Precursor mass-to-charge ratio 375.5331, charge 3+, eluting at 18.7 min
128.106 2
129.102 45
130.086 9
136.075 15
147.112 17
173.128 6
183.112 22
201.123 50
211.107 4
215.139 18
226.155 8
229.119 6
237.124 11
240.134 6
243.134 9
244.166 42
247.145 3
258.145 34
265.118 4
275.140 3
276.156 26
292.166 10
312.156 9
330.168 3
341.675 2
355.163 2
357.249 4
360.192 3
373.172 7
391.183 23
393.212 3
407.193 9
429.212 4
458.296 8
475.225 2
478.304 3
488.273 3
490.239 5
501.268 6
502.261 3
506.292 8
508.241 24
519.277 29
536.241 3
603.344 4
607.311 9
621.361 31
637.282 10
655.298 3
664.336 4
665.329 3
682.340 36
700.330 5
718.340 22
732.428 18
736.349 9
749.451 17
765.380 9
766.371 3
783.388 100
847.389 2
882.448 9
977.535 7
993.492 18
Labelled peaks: y1-H2O = 129.102 | y1-NH3 = 130.086 | imm. Y = 136.075 | y1 = 147.112 | int VT-CO = 173.128 | int VT-H2O = 183.112 | int VT = 201.123 | int EV-H2O = 211.107 | a2 = 215.139 | int EV = 229.119 | int TY-CO = 237.124 | b2 = 243.134 | y2-H2O = 258.145 | int TY = 265.118 | y2 = 276.156 | int YK = 292.166 | int EVT-H2O = 312.156 | int EVT = 330.168 | y5++ = 341.675 | y3-H2O = 373.172 | y3 = 391.183 | int TYK = 393.212 | int YKD = 407.193 | y4-H2O = 501.268 | int TYKD = 508.241 | y4 = 519.277 | y5-H2O = 664.336 | y5 = 682.340 | y6-H2O = 765.380 | y6 = 783.388 | y7 = 882.448 | y8-H2O = 993.492
Best candidate: IEVTYKDEK
Assignment confidence: near certain
Modifications: none
Calculated mass: 1123.5761 Da
Cleavages seen: 7 of 8
Protein: Heat shock 70 kDa protein cognate 4 (Hsc70-4, P11147)
Location: 103-111
Organism: Drosophila melanogaster

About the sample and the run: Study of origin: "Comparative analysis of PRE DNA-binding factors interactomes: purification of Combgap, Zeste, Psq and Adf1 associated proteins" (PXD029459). Sample source (organism): Drosophila melanogaster. The sample: strain: S2 cells; material: nuclear extract; extract: immunoprecipitation eluate. Proteolysis was carried out with trypsin. Instrument = Orbitrap Fusion Lumos.